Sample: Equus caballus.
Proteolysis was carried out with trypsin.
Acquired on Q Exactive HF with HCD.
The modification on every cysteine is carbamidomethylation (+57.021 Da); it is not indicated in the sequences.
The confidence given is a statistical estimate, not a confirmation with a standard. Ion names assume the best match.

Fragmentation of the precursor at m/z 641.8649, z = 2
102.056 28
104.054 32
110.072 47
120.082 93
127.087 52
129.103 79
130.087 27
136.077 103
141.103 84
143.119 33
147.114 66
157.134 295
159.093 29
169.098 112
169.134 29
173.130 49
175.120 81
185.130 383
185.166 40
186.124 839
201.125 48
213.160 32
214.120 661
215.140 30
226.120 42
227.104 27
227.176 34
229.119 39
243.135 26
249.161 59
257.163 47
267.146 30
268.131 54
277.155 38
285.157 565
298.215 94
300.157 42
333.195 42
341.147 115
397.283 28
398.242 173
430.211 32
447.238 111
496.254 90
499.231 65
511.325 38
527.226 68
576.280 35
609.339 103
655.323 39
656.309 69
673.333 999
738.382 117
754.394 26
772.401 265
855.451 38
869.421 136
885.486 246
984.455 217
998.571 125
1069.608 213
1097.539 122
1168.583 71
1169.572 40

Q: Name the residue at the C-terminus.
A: Lysine, K.

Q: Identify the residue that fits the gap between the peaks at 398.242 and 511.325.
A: It works out to 113.083, which fits leucine or isoleucine (L/I) (residue mass 113.084).

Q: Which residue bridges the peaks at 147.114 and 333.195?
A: Delta = 186.081; match: tryptophan (W) (residue mass 186.079).

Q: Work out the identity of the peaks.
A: y_1 +K 147.114, y_2 +W 333.195, y_3 +N 447.238, y_4 +E 576.280, y_5 +P 673.333, y_6 +V 772.401, y_7 +L 885.486, y_8 +I 998.571, y_9 +A 1069.608, b_2 +NV 214.120, b_3 +A 285.157, b_4 +I 398.242, b_5 +L 511.325, y_1-H2O 129.103, y_1-NH3 130.087, y_3-NH3 430.211, y_5-H2O 655.323, y_5-NH3 656.309, y_6-H2O 754.394, b_3-H2O 267.146, b_3-NH3 268.131, a_2 186.124, a_3 257.163, int. LV-CO 185.166, int. LV 213.160, int. PE 227.104, int. IL 227.176, int. PEN 341.147, int. VAIL 397.283, int. PENW 527.226, immonium E 102.056, immonium W 159.093

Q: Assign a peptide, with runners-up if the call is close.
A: NVAILVPENWK
Assignment confidence: 99%
Apparently also in the isolation window: LALDMEISAYR (2+), giving y_1 175.120, b_2 185.130, b_3 298.215, y_4 496.254, y_5 609.339, y_6 738.382, y_7 869.421, y_8 984.455, y_9 1097.539